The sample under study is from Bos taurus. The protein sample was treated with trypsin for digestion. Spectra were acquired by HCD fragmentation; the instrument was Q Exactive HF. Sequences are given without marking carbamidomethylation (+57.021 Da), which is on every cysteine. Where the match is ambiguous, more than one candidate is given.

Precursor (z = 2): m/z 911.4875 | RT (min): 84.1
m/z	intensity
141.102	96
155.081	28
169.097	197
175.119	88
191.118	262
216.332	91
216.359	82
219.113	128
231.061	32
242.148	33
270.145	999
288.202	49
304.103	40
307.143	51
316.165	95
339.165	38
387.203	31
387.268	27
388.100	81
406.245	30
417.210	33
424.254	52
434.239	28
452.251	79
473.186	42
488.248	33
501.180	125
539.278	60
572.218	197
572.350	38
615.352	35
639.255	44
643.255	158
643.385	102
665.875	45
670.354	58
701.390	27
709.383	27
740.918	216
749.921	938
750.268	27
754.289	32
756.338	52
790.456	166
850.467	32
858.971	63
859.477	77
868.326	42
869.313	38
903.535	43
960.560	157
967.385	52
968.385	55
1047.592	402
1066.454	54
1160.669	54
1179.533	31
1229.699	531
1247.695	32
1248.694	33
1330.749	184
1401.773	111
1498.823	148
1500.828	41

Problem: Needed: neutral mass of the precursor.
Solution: Subtract 1.00728 from the m/z and multiply the result by 2: 1820.960 Da.

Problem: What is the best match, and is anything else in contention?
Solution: GAFPAMSLSGLFANAVLR
Confidence in the match: very high

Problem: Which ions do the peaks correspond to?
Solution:
y1	175.12
y2	288.20
internal-AFP	316.17
internal-AFPA	387.20
y3	387.27
y5	572.35
y12-H2O++	615.35
y6	643.39
y7	790.46
y8	903.54
y9	960.56
y10	1047.59
y11	1160.67
y12-H2O	1229.70
y12	1247.70
y12 isotope	1248.69

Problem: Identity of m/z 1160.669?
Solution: m/z 1160.669 is assigned as y11, that is, the last 11 residues (LSGLFANAVLR), charge 1+.

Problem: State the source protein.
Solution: Somatotropin (GH1, P01246), residues 26 to 43 (shared; other genes: 2).